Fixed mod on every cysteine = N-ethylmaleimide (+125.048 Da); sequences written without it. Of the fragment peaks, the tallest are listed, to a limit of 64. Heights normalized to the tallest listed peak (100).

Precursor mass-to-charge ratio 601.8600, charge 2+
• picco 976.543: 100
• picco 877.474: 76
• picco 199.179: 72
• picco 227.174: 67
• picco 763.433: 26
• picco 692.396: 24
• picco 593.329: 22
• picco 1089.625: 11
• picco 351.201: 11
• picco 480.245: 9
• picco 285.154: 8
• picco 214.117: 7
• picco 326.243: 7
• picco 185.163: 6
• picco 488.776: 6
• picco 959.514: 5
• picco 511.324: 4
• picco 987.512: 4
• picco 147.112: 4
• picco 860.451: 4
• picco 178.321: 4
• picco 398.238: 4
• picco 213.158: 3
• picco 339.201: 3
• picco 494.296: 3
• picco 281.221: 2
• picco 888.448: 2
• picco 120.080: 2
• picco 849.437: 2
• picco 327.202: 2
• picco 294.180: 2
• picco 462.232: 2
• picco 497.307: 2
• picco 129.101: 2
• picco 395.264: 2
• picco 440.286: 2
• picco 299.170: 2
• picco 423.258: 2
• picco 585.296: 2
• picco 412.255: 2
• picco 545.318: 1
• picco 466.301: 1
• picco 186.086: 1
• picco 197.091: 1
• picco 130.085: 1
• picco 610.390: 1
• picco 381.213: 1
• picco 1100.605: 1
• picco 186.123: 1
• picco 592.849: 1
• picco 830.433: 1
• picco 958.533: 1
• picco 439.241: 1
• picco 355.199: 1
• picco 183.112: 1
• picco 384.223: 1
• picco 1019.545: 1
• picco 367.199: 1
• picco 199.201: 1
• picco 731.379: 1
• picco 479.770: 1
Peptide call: LLVNAVLEGFK, very strong
Modified residues: none
Elemental formula: C57H95N13O15
Theoretical neutral mass: 1201.7071 Da
Mass error: -1.3 ppm
Explained intensity: 93%
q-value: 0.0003
Measured neutral mass: 1201.705 Da
Residues the ladder does not order: none
Matched peaks: imm. F 120.080, y1-H2O 129.101, y1-NH3 130.085, y1 147.112, LV-CO internal 185.163, NA internal 186.086, VN-CO internal 186.123, a2 199.179, LV internal 213.158, VN internal 214.117, b2 227.174, VNA internal 285.154, y2 294.180, b3 326.243, LVN internal 327.202, y3 351.201, VNAV internal 384.223, LVNA internal 398.238, b4-NH3 423.258, y8(2+) 439.241, b4 440.286, y4-H2O 462.232, y9-H2O(2+) 479.770, y4 480.245, y9(2+) 488.776, b5-NH3 494.296, b5 511.324, y10(2+) 545.318, p-H2O(2+) 592.849, y5 593.329, b6 610.390, y6 692.396, y7 763.433, y8-NH3 860.451, y8 877.474, y9-H2O 958.533, y9-NH3 959.514, y9 976.543, y10 1089.625

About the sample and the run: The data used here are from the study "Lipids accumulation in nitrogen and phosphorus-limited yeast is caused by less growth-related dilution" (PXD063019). Organisms in this study: Yarrowia lipolytica and Rhodotorula toruloides. Sample conditions: strain: IFO0880; material: cells; method: label-free data-dependent acquisition, Orbitrap Fusion Lumos. Proteolysis: trypsin. Fragmented by HCD.